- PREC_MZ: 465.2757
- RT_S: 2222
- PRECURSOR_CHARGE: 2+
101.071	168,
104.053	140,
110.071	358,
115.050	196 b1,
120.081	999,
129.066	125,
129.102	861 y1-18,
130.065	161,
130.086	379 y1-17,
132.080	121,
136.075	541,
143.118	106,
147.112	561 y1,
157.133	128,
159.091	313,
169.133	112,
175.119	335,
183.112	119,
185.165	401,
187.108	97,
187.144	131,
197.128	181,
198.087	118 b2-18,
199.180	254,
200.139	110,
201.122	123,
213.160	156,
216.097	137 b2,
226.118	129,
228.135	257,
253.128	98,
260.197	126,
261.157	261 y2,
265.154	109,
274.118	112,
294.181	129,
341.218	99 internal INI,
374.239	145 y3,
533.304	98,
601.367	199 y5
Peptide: (carb)-ATINILNK (probable, 85%)
Precursor mass error: +2.9 ppm
Matched intensity: 32%
Backbone bonds with an ion: 6 of 7
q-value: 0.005
Measured neutral mass: 928.537 Da
Stretches of unproven order: N4-I5

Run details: The origin of the sample is Prorocentrum donghaiense. Experimental condition: material: cells (field phytoplankton); setting: coastal sea, dinoflagellate bloom area; extract: tryptic peptides, high-pH reversed-phase fraction. The proteins were cleaved with trypsin. Tandem mass spectra were obtained on Q Exactive HF by means of HCD fragmentation.